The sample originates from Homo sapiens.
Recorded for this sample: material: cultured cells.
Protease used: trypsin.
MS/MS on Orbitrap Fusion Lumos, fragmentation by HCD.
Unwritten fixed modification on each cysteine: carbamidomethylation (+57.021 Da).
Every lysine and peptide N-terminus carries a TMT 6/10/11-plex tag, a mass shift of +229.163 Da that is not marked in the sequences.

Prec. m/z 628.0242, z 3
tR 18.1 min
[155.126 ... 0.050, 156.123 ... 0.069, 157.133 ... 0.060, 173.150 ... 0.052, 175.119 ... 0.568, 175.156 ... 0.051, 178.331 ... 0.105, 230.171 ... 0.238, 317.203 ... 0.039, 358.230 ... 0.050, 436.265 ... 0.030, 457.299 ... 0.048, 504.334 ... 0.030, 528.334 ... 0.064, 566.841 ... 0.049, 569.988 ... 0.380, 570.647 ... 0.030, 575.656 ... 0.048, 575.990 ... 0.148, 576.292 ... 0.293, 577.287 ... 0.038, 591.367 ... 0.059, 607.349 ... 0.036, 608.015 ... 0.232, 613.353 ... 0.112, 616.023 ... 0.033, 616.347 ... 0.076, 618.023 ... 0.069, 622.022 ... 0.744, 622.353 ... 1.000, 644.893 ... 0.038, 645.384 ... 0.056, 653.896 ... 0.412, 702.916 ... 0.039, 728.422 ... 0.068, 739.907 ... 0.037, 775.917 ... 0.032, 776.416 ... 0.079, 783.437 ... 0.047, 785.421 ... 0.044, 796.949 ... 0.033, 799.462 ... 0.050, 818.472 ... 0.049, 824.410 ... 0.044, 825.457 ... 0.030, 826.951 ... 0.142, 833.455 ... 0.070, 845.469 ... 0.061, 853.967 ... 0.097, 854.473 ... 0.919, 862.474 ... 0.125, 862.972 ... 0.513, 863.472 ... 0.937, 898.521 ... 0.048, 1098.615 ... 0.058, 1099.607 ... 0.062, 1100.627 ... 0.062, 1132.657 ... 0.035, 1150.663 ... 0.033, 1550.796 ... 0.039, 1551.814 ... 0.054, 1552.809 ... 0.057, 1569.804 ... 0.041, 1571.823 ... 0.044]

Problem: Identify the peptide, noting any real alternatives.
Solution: SSGDKKNTSDR
Conf.: almost certain

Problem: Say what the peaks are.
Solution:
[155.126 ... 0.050 none, 156.123 ... 0.069 none, 157.133 ... 0.060 none, 173.150 ... 0.052 none, 175.119 ... 0.568 y1, 175.156 ... 0.051 none, 178.331 ... 0.105 none, 230.171 ... 0.238 whole tag, 317.203 ... 0.039 b1, 358.230 ... 0.050 none, 436.265 ... 0.030 none, 457.299 ... 0.048 none, 504.334 ... 0.030 none, 528.334 ... 0.064 none, 566.841 ... 0.049 none, 569.988 ... 0.380 none, 570.647 ... 0.030 none, 575.656 ... 0.048 none, 575.990 ... 0.148 none, 576.292 ... 0.293 b4, 577.287 ... 0.038 none, 591.367 ... 0.059 none, 607.349 ... 0.036 none, 608.015 ... 0.232 none, 613.353 ... 0.112 none, 616.023 ... 0.033 none, 616.347 ... 0.076 none, 618.023 ... 0.069 none, 622.022 ... 0.744 parent-H2O^3, 622.353 ... 1.000 parent-NH3^3, 644.893 ... 0.038 y7-H2O^2, 645.384 ... 0.056 y7-NH3^2, 653.896 ... 0.412 y7^2, 702.916 ... 0.039 b7^2, 728.422 ... 0.068 none, 739.907 ... 0.037 y9^2, 775.917 ... 0.032 none, 776.416 ... 0.079 none, 783.437 ... 0.047 y10^2, 785.421 ... 0.044 none, 796.949 ... 0.033 b9^2, 799.462 ... 0.050 none, 818.472 ... 0.049 none, 824.410 ... 0.044 none, 825.457 ... 0.030 none, 826.951 ... 0.142 none, 833.455 ... 0.070 none, 845.469 ... 0.061 b10-H2O^2, 853.967 ... 0.097 none, 854.473 ... 0.919 b10^2, 862.474 ... 0.125 none, 862.972 ... 0.513 none, 863.472 ... 0.937 none, 898.521 ... 0.048 none, 1098.615 ... 0.058 none, 1099.607 ... 0.062 none, 1100.627 ... 0.062 none, 1132.657 ... 0.035 none, 1150.663 ... 0.033 none, 1550.796 ... 0.039 none, 1551.814 ... 0.054 none, 1552.809 ... 0.057 none, 1569.804 ... 0.041 none, 1571.823 ... 0.044 none]

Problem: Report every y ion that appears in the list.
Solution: y1, y7, y9 and y10.

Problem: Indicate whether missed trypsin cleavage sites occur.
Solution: Missed cleavages: 2; C-terminal to K5 and K6.